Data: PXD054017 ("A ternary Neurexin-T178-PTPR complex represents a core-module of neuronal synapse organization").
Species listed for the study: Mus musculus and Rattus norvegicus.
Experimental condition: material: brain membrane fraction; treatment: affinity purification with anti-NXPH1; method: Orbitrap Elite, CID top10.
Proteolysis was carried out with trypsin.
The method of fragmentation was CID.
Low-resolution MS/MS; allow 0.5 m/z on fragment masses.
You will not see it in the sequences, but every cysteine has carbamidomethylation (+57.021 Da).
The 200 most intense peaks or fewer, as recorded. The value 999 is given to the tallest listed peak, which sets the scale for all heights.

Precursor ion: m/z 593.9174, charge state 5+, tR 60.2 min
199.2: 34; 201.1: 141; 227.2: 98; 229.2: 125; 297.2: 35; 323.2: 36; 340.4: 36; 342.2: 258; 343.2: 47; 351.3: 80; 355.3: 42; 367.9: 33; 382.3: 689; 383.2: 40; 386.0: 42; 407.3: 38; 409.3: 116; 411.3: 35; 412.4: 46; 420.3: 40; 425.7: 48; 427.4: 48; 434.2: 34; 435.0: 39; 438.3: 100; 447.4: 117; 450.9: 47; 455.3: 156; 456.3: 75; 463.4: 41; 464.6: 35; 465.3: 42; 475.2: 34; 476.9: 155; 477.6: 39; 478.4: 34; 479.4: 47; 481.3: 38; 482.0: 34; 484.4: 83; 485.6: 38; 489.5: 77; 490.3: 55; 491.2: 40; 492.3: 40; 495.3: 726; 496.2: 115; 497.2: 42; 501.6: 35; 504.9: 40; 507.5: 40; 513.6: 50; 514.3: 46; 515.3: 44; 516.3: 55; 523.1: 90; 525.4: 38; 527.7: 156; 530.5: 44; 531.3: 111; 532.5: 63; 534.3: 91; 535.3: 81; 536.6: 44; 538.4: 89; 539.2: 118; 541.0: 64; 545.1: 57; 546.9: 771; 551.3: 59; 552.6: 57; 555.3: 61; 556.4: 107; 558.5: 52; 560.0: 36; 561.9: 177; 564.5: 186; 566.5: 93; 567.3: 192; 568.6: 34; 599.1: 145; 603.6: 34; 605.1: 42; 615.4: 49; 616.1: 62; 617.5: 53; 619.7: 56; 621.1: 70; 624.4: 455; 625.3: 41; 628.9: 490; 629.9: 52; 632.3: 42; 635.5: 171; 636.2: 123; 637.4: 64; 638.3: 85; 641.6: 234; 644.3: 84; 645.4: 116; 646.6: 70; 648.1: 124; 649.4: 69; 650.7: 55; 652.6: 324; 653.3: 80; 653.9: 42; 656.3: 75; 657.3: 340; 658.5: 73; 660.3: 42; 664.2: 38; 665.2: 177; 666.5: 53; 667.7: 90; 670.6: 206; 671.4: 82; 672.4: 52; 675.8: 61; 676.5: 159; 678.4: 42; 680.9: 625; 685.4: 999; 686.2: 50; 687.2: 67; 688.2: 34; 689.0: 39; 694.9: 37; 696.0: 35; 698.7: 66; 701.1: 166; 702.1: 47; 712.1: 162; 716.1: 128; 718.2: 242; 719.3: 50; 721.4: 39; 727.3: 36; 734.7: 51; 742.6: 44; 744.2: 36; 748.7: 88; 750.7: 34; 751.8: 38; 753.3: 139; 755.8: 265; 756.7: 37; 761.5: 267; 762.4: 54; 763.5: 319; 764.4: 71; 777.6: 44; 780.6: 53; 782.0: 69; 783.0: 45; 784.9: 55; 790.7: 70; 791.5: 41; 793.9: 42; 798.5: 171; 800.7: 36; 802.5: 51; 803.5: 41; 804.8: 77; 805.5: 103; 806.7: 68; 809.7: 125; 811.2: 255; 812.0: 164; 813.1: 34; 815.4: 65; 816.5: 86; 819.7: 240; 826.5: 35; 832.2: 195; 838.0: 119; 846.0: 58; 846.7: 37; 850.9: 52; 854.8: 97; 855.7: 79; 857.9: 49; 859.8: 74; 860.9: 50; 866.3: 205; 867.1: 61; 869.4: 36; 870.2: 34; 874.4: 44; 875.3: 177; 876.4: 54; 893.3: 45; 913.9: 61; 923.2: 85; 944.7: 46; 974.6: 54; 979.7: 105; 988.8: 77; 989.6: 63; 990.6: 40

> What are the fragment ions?
mz,ion
409.3,y3
763.5,y7
382.3,y7++
495.3,y9++
819.7,y16++
546.9,y16+++
229.2,b2
342.2,b3
455.3,b4
556.4,b5
815.4,b7
201.1,a2
538.4,y4 or b5-H2O
764.4,y7 13C

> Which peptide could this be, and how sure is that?
DILITQMGTAQGVGLKPGPVPEPGAEPHR
Chance of being right: 99%

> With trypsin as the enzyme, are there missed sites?
The peptide contains none.